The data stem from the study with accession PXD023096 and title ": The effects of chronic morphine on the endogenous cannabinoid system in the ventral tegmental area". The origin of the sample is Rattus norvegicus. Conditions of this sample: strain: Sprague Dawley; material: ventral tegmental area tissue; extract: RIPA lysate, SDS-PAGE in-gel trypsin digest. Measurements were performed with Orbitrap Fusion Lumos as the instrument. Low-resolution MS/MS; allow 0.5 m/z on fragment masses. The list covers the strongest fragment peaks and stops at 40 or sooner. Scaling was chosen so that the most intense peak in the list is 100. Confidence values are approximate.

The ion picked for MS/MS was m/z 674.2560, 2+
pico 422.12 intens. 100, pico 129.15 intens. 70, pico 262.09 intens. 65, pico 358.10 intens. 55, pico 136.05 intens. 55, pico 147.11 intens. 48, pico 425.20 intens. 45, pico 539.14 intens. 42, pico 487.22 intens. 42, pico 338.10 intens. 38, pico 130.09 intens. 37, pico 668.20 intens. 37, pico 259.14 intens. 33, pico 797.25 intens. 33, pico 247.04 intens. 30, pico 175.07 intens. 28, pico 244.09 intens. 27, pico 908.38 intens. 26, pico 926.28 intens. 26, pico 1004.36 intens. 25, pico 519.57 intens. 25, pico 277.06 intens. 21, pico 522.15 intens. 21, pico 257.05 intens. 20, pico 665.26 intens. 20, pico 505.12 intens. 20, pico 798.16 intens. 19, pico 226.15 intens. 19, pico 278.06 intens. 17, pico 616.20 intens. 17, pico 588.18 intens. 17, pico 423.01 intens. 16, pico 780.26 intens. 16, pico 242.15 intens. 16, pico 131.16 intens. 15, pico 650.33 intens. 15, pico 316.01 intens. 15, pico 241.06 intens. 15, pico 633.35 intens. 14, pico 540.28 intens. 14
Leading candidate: [Ammonia-loss]-QYM[Oxidation]EEENYDK
Confidence: secure
Elemental formula: C57H78N12O24S; Theoretical neutral mass: 1346.4973 Da; Matched intensity: 54%
Interpreted peaks:
m/z 136.05: imm. Y
m/z 147.11: y1
m/z 244.09: y2-H2O
m/z 247.04: a2
m/z 257.05: b2-H2O
m/z 262.09: y2
m/z 422.12: b3
m/z 423.01: b3 isotope
m/z 425.20: y3
m/z 522.15: y4-NH3
m/z 539.14: y4
m/z 540.28: y4 isotope
m/z 665.26: parent-H2O 2+
m/z 668.20: y5
m/z 780.26: y6-NH3
m/z 797.25: y6
m/z 798.16: y6 isotope
m/z 908.38: y7-H2O
m/z 926.28: y7